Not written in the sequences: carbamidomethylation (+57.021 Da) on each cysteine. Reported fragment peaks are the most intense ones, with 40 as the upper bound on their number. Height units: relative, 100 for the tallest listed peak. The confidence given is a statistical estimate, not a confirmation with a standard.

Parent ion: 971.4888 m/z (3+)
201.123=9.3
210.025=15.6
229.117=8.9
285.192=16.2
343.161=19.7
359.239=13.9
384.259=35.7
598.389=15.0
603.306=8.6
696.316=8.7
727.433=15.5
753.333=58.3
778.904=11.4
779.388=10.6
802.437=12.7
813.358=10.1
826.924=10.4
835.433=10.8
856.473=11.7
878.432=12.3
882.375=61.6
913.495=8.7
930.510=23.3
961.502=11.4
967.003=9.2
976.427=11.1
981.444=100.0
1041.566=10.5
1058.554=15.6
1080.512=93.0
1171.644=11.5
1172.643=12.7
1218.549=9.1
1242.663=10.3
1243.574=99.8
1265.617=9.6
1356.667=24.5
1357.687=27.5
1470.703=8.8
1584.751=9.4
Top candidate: KGVVTLEEGKSAENNLYVVEGMQFDR - high, 99%
Modified residues: none
Elemental formula: C126H202N34O43S
Calculated mass: 2911.4386 Da
Bond coverage: 15 of 25
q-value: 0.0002
Observed mass: 2911.445 Da
Residues whose order the peaks leave open: K1-V3, T5-L6, K10-E13, M22-R26
Annotated peaks:
* 201.123 = int VT
* 229.117 = int VE
* 285.192 = b3+
* 384.259 = b4+
* 598.389 = b6+
* 696.316 = y5+
* 727.433 = b7+
* 753.333 = y6+
* 778.904 = b15++
* 826.924 = b16-NH3++
* 835.433 = b16++
* 856.473 = b8+
* 882.375 = y7+
* 913.495 = b9+
* 981.444 = y8+
* 1080.512 = y9+
* 1243.574 = y10+
* 1356.667 = y11+
* 1470.703 = y12+
* 1584.751 = y13+

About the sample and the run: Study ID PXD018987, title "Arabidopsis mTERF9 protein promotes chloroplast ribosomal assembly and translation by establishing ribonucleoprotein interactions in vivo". The sample was prepared from Arabidopsis thaliana. Digestion protease: trypsin. Run on Q Exactive.